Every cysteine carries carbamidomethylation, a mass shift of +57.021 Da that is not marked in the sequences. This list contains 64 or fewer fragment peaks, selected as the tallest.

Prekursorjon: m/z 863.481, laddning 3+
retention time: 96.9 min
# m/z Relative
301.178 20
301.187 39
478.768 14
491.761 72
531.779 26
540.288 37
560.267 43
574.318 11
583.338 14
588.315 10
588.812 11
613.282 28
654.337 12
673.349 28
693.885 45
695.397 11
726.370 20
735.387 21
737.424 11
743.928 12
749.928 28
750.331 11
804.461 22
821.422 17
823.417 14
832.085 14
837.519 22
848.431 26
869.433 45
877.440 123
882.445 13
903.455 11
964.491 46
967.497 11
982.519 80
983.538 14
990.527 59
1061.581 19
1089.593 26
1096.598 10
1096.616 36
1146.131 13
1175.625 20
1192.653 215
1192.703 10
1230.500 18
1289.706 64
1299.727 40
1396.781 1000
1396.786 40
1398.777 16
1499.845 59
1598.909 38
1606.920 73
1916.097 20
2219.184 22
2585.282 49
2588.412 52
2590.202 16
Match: QKLPSGEEIPLPPIVLGFLGSDPGK [almost certain, 99%]
Elemental formula: C120H194N28O35; Theoretical neutral mass: 2587.4261 Da; Cleavages seen: 14 of 24; Precursor neutral mass: 2587.421 Da; Residues whose order the peaks leave open: Q1-L3, S5-E8, G17-F18, G20-D22, P23-K25
Assignments: 1396.781 (y14); 1192.653 (b11); 877.440 (y9); 982.519 (b9); 1606.920 (y16); 491.761 (b9^2); 1289.706 (b12); 1499.845 (b14); 990.527 (y10); 693.885 (b13^2); 869.433 (b8); 560.267 (y6); 1299.727 (y13); 301.187 (y3); 1598.909 (b15); 540.288 (b10^2); 673.349 (y7); 613.282 (internal PSGEEI); 1089.593 (y11); 531.779 (b10-17^2); 2219.184 (y22); 1916.097 (b18); 1175.625 (b11-17); 1061.581 (y21^2); 588.812 (b11-17^2+i); 588.315 (b11-17^2)

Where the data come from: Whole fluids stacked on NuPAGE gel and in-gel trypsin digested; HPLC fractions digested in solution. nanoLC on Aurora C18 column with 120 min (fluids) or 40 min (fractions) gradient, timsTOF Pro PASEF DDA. The protease used was trypsin. Measurements were performed with timsTOF Pro as the instrument.